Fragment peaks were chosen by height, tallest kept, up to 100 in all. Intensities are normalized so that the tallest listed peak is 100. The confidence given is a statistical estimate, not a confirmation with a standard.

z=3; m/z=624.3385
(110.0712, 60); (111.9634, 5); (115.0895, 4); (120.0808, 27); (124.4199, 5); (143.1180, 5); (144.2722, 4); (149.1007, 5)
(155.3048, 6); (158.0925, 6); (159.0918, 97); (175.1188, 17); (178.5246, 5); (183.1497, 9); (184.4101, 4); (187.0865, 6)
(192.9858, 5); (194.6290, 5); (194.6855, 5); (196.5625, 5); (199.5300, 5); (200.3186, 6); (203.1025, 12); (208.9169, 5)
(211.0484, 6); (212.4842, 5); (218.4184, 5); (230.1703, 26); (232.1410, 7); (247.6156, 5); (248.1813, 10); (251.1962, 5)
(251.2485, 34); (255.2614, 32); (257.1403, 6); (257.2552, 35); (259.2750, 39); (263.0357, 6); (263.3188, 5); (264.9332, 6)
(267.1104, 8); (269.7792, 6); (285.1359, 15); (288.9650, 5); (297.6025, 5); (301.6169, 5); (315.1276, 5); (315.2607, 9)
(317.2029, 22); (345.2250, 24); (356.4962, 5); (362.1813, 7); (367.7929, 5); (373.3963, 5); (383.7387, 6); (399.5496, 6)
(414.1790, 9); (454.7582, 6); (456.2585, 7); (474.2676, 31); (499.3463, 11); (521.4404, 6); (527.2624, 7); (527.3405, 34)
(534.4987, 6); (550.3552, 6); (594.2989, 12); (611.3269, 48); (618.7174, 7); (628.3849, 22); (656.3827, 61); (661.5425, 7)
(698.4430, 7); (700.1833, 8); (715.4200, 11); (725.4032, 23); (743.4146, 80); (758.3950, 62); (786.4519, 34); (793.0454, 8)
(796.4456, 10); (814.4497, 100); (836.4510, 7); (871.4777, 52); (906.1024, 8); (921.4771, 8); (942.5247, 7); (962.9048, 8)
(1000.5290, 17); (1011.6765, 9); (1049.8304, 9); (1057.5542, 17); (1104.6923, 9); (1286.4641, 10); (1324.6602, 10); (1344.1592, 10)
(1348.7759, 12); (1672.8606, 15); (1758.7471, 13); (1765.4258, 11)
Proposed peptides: {"[TMT6plex]-SPLESAWLFHEIGR": "confident"}
Elemental formula: C84[13C]4H132N21[15N]O23; Calculated mass: 1869.9940 Da; Precursor mass error: -0.2 ppm; Protein: Outer dynein arm-docking complex subunit 4 (MGAL_10B020476, A0A8B6DRX3); Protein positions: 415-428; Measured neutral mass: 1869.994 Da
Matched peaks: imm H at 110.0712; imm F at 120.0808; y1-NH3+ at 158.0925; imm W at 159.0918; y1+ at 175.1188; cleaved tag at 230.1703; y2+ at 232.1410; int. FH-CO at 257.1403; int. HE at 267.1104; int. FH at 285.1359; b1+ at 317.2029; y3+ at 345.2250; int. FHE at 414.1790; y4-H2O+ at 456.2585; y4+ at 474.2676; a3+ at 499.3463; int. LFHE at 527.2624; b3+ at 527.3405; y5-NH3+ at 594.2989; y5+ at 611.3269; a4+ at 628.3849; b4+ at 656.3827; a5+ at 715.4200; b5-H2O+ at 725.4032; b5+ at 743.4146; y6+ at 758.3950; a6+ at 786.4519; b6-H2O+ at 796.4456; b6+ at 814.4497; y7+ at 871.4777; b7+ at 1000.5290; y8+ at 1057.5542

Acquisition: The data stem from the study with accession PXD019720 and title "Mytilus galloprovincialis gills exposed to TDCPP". The biological material was derived from Mytilus galloprovincialis. Sample details: run type: fraction series; material: gills; mixed conditions: control, solvent control (acetone) and TDCPP 10 µg/L at 7 and 28 days; extract: high pH reversed-phase peptide fraction; fraction: fraction 8. Proteins were digested with trypsin. The peptides were measured on LTQ Orbitrap Elite.